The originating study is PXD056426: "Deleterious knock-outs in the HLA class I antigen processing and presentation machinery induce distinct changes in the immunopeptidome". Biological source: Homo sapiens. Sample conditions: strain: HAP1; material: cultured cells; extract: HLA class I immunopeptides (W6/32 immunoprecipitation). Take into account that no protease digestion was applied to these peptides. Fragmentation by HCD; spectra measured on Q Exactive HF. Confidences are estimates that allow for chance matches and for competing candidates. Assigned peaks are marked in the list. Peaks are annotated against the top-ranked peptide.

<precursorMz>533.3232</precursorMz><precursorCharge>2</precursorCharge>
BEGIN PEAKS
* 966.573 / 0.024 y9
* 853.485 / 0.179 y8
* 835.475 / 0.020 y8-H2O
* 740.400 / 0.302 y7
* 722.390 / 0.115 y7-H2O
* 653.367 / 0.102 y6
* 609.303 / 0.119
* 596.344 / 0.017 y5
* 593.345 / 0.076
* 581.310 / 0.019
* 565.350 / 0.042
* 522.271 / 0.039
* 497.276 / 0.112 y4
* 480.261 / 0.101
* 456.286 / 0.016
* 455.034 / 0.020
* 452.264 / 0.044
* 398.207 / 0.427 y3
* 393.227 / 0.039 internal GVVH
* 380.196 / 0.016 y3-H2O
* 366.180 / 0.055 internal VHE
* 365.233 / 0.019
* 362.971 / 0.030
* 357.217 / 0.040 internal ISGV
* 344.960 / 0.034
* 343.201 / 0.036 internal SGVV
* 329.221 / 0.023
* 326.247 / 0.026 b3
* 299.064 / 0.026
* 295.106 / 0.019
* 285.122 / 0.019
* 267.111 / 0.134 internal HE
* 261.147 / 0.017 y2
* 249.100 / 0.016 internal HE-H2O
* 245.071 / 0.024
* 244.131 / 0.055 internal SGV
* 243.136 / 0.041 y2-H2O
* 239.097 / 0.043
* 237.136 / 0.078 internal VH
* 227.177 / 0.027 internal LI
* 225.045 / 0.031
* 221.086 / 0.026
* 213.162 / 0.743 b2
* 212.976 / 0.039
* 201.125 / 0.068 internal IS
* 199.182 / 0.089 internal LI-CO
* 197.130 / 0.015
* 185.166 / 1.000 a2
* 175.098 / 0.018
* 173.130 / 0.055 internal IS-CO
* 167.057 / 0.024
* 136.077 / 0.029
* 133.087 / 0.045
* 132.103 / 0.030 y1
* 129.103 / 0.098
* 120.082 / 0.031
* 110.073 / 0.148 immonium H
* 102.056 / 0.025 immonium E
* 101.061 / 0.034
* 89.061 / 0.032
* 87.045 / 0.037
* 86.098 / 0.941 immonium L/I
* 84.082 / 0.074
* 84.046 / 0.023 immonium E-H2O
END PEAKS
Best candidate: VLISGVVHEI
Estimated probability: 0.99
Elemental formula: C49H84N12O14 | Theoretical neutral mass: 1064.6230 Da | Precursor error: +8.3 ppm | Backbone bonds with an ion: 9 of 9